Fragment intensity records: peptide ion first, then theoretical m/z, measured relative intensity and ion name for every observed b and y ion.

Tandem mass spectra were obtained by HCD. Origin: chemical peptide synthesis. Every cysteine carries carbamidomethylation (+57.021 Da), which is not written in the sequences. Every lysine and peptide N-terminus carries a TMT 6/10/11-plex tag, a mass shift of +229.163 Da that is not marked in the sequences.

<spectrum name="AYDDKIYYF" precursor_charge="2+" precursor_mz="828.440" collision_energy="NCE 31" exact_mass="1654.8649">
<peak_mz>301.207 329.150 464.271 526.295 579.298 582.837 664.369 694.325 745.900 962.555 1051.582 1077.582 1164.667 1192.609 1327.730 1355.672</peak_mz>
<rel>18 3 7 30 39 61 100 51 57 27 3 16 3 5 2 11</rel>
<ion>"b1" "y2" "b2" "b5 2+" "b3" "b6 2+" "b7 2+" "b4" "b8 2+" "y5" "b5" "y6" "b6" "y7" "b7" "y8"</ion>
</spectrum>

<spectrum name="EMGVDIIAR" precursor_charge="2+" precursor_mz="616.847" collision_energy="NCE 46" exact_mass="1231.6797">
<peak_mz>175.119 246.156 359.213 472.324 490.253 547.275 587.351 646.343 761.370 874.482</peak_mz>
<rel>68 11 32 38 14 37 3 15 100 10</rel>
<ion>"y1" "y2" "b1" "y4" "b2" "b3" "y5" "b4" "b5" "y8"</ion>
</spectrum>

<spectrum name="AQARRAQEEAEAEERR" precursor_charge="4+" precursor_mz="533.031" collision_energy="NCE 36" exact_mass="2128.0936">
<peak_mz>166.114 175.119 230.635 295.156 301.207 328.706 330.675 331.220 380.886 395.196 406.756 423.900 429.266 430.715 447.579 460.263 490.593 491.906 495.236 500.303 514.273 557.287 559.757 570.825 589.305 600.301 623.787 635.347 652.335 656.404 660.342 670.865 735.387 737.356 770.905 835.426 899.948</peak_mz>
<rel>74 77 100 3 3 6 100 9 9 6 6 23 6 29 6 6 26 11 14 6 9 17 3 11 6 17 3 23 66 3 6 6 37 3 6 31 20</rel>
<ion>"y2 2+" "y1" "y3 2+" "y4 2+" "b1" "b4 2+" "y5 2+" "y2" "b8 3+" "y6 2+" "b5 2+" "b9 3+" "b2" "y7 2+" "b10 3+" "y3" "b11 3+" "y12 3+" "y8 2+" "b3" "b12 3+" "b13 3+" "y9 2+" "b8 2+" "y4" "b14 3+" "y10 2+" "b9 2+" "b15 3+" "b4" "y5" "b10 2+" "b11 2+" "y12 2+" "b12 2+" "b13 2+" "b14 2+"</ion>
</spectrum>

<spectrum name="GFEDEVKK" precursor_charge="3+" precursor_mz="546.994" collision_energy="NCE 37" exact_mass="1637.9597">
<peak_mz>287.192 367.270 376.276 416.805 434.260 481.326 538.839 563.303 603.361 632.353 676.895 678.330 733.534 807.372 906.441 961.645 1076.672</peak_mz>
<rel>11 8 29 27 10 100 20 16 11 19 15 69 5 24 10 2 2</rel>
<ion>"b1" "y2 2+" "y1" "y3 2+" "b2" "y4 2+" "y5 2+" "b3" "y6 2+" "b7 2+" "y7 2+" "b4" "y2" "b5" "b6" "y4" "y5"</ion>
</spectrum>

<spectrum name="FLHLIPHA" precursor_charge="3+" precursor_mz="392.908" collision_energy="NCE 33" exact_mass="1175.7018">
<peak_mz>227.114 314.194 324.167 344.200 370.736 377.239 427.279 437.251 475.805 490.323 550.335 627.382 740.466 853.550</peak_mz>
<rel>23 73 42 4 41 59 8 11 1 100 4 49 17 3</rel>
<ion>"y2" "b3 2+" "y3" "y6 2+" "b4 2+" "b1" "b5 2+" "y4" "b6 2+" "b2" "y5" "b3" "b4" "b5"</ion>
</spectrum>